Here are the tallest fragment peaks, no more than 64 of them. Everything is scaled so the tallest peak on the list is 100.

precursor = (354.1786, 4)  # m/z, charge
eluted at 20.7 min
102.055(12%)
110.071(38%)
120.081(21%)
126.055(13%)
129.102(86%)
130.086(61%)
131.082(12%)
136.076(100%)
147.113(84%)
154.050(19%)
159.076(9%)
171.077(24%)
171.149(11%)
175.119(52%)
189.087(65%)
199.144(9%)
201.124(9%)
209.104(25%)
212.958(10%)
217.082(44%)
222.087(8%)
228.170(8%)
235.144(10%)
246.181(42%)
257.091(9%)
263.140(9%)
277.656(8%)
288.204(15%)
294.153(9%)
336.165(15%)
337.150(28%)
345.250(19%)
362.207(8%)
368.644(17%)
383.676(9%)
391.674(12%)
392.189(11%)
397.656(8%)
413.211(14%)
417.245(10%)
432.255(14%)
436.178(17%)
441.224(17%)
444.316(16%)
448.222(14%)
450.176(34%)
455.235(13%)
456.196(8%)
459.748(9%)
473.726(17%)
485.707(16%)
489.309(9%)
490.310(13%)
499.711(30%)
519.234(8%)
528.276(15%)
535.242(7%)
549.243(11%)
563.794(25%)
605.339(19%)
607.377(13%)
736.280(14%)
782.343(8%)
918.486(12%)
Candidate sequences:
1) ASEAHC(+71.04)HYVVVK: confident, 99%
Monoisotopic mass: 1412.6871 Da
Mass error: -1.3 ppm
Intensity explained: 44%
Protein's organism: Bos taurus
Fragment annotation:
102.055(12%) <imm. E>
110.071(38%) <imm. H>
120.081(21%) <unknown>
126.055(13%) <unknown>
129.102(86%) <y1-H2O>
130.086(61%) <y1-NH3>
131.082(12%) <a2>
136.076(100%) <imm. Y>
147.113(84%) <y1>
154.050(19%) <unknown>
159.076(9%) <b2>
171.077(24%) <unknown>
171.149(11%) <unknown>
175.119(52%) <unknown>
189.087(65%) <unknown>
199.144(9%) <unknown>
201.124(9%) <unknown>
209.104(25%) <unknown>
212.958(10%) <unknown>
217.082(44%) <unknown>
222.087(8%) <unknown>
228.170(8%) <y2-H2O>
235.144(10%) <unknown>
246.181(42%) <y2>
257.091(9%) <unknown>
263.140(9%) <unknown>
277.656(8%) <unknown>
288.204(15%) <unknown>
294.153(9%) <unknown>
336.165(15%) <unknown>
337.150(28%) <unknown>
345.250(19%) <y3>
362.207(8%) <int(YVV)>
368.644(17%) <unknown>
383.676(9%) <unknown>
391.674(12%) <unknown>
392.189(11%) <unknown>
397.656(8%) <unknown>
413.211(14%) <unknown>
417.245(10%) <unknown>
432.255(14%) <unknown>
436.178(17%) <unknown>
441.224(17%) <unknown>
444.316(16%) <y4>
448.222(14%) <y11+++>
450.176(34%) <unknown>
455.235(13%) <unknown>
456.196(8%) <unknown>
459.748(9%) <y7++>
473.726(17%) <unknown>
485.707(16%) <unknown>
489.309(9%) <unknown>
490.310(13%) <unknown>
499.711(30%) <unknown>
519.234(8%) <unknown>
528.276(15%) <y8++>
535.242(7%) <unknown>
549.243(11%) <unknown>
563.794(25%) <y9++>
605.339(19%) <unknown>
607.377(13%) <y5>
736.280(14%) <unknown>
782.343(8%) <unknown>
918.486(12%) <y7>

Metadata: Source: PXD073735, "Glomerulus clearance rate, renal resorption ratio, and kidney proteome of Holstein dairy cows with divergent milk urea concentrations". The sample was taken from Bos taurus. The sample: strain: German Holstein; material: kidney cortex and medulla; medium: total mixed ration, 15% crude protein. Digest: trypsin. The instrument used was Q Exactive HF.